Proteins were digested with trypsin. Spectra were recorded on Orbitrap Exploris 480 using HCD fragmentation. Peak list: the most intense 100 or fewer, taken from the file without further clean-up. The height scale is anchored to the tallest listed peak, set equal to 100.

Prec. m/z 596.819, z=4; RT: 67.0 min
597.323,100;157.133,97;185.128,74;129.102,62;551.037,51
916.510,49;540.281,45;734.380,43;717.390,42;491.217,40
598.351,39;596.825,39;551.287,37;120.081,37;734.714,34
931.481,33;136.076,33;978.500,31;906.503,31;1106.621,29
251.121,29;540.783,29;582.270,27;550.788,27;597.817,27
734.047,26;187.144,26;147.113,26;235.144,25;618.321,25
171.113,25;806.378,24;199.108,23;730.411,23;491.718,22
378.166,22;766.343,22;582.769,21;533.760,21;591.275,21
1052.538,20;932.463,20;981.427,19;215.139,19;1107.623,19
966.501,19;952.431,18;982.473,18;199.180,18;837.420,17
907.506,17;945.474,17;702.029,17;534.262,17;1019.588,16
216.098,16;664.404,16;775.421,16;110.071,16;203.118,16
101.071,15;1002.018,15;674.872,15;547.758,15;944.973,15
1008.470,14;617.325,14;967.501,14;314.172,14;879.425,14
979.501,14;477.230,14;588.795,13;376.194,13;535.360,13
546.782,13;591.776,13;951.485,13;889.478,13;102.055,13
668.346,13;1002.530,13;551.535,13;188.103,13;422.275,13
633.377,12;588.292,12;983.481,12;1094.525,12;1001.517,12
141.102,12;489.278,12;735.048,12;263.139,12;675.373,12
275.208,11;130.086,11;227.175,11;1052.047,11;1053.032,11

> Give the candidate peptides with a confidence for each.
IAPTLSEHSDNISLNQELFKK - 0.99

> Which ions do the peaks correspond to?
147.113 = y1, 275.208 = y2, 422.275 = y3, 535.360 = y4, 664.404 = y5, 906.503 = y7, 1019.588 = y8, 1106.621 = y9, 944.973 = y16++, 1001.517 = y17++, 1052.047 = y18++, 734.047 = y19+++, 550.788 = y19++++, 185.128 = b2, 129.102 = y1-H2O, 130.086 = y1-NH3, 889.478 = y7-NH3, 157.133 = a2, 101.071 = immonium Q, 102.055 = immonium E, 110.071 = immonium H, 120.081 = immonium F, 551.037 = y19++++ 13C, 551.287 = y19++++ 13C2, 551.535 = y19++++ 13C3, 734.380 = y19+++ 13C, 734.714 = y19+++ 13C2, 735.048 = y19+++ 13C3, 907.506 = y7 13C, 945.474 = y16++ 13C, 1002.018 = y17++ 13C, 1107.623 = y9 13C
Probable co-eluting peptide: VYDVVISDGAR/2 at m/z 597.31, with 263.139 = b2, 378.166 = b3, 618.321 = y6, 717.390 = y7, 931.481 = y9